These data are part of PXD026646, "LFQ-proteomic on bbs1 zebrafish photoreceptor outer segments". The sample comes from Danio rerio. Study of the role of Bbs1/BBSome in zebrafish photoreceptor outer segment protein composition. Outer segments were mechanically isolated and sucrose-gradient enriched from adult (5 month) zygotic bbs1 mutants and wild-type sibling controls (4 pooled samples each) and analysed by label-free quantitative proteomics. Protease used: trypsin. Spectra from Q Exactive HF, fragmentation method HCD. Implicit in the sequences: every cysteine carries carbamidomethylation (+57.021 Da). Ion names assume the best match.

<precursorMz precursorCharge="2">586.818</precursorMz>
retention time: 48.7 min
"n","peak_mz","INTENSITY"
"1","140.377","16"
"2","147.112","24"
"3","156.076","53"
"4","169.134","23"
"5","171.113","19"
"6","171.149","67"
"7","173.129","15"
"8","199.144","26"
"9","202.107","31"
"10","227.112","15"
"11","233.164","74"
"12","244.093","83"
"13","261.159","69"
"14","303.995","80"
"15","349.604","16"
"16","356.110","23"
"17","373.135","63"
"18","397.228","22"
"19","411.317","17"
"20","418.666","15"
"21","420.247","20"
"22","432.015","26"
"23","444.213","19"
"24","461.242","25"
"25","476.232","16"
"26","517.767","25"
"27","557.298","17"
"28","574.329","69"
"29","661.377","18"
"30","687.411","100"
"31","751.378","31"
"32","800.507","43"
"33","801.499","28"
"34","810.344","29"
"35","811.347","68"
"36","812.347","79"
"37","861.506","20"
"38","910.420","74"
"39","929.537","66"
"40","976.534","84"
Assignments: y4 = 461.24 | y5 +L = 574.33 | y6 +L = 687.41 | y7 +I = 800.51 | y8 +E = 929.54 | b2 +DQ = 244.09 | b3 +E = 373.14 | y4-NH3 = 444.21 | y5-NH3 = 557.30 | b3-NH3 = 356.11
Proposed sequence: DQEILLQTGR, very high
Formula: C49H85N15O18 | Calculated mass: 1171.6197 Da | Bonds covered: 5 of 9 | Species: Danio rerio | Measured neutral mass: 1171.621 Da